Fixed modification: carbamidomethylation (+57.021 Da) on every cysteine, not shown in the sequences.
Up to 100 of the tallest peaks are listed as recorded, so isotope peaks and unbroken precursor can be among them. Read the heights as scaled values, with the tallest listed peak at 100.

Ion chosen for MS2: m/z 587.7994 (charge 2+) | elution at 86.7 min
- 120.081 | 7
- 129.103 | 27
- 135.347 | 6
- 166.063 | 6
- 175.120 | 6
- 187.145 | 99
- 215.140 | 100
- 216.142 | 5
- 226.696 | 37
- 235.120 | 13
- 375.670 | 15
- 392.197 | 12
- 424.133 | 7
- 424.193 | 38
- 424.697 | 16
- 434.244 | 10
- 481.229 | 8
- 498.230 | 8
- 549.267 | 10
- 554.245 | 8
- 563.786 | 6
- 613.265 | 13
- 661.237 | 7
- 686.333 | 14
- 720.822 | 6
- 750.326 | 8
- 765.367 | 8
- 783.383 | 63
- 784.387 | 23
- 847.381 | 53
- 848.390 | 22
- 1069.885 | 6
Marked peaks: y5 (613.265), y6 +H (750.326), y6 2+ (375.670), y7 +P (847.381), y7 2+ (424.193), b2 +TL (215.140), y1-H2O (129.103), y4-CH4SO (434.244), y5-CH4SO (549.267), y7-CH4SO (783.383), a2 (187.145), int PH (235.120), imm F (120.081), b2 13C (216.142), y7 2+ 13C (424.697), y7-CH4SO 13C (784.387), y7 13C (848.390)
Best candidate: TLIPHDFGM(+15.99)K - very strong, 99%
Intensity explained: 78%; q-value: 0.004; Species: Homo sapiens; Measured neutral mass: 1173.584 Da; Specificity: one end was not made by the enzyme; Stretches of unproven order: T1-L2, D6-K10

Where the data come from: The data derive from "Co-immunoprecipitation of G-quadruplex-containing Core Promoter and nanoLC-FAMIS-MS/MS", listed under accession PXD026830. Species: Homo sapiens. The sample: strain: HEK293T; material: nuclear extract; extract: pull-down with biotinylated G4-containing core promoter DNA; treatment: TMPyP4; dose: 20 µM. Digestion was done with trypsin. The instrument in this experiment was Orbitrap Exploris 480; ions were fragmented by HCD.